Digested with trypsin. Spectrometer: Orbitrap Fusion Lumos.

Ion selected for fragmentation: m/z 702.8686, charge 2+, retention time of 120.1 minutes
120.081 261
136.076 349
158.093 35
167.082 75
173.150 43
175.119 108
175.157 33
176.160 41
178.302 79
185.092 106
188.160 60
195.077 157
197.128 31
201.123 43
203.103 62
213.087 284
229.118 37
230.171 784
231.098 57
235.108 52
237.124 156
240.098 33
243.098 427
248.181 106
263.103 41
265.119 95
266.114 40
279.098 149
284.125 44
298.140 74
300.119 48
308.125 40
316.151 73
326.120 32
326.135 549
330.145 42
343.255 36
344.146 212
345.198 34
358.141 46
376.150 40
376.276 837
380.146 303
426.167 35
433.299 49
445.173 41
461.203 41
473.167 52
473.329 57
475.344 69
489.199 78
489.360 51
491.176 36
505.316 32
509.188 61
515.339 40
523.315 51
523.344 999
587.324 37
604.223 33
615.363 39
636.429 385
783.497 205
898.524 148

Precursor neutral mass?
1403.723 Da, found by subtracting 1.00728 from the m/z and multiplying the difference by 2.

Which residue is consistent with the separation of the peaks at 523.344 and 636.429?
Peak-to-peak difference 113.085; matches leucine or isoleucine (L/I), residue mass 113.084.

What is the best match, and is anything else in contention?
[Acetyl]-AETYDFLFK[TMT6plex] [99%]

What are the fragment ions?
y_1 at 376.276, y_2 at 523.344, y_3 at 636.429, y_4 at 783.497, y_5 at 898.524, b_2 at 243.098, b_3 at 344.146, b_3-18 at 326.135, b_4-18 at 489.199, b_5-18 at 604.223, a_3 at 316.151, internal ET-28 at 203.103, internal ET-18 at 213.087, internal ET at 231.098, internal DF-28 at 235.108, internal TY-28 at 237.124, internal DF at 263.103, internal TY at 265.119, internal YD at 279.098, internal TYD at 380.146, internal YDF at 426.167, internal ETYD at 509.188, imm F at 120.081, imm Y at 136.076, tag ion at 230.171

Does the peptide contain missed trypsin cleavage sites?
Zero.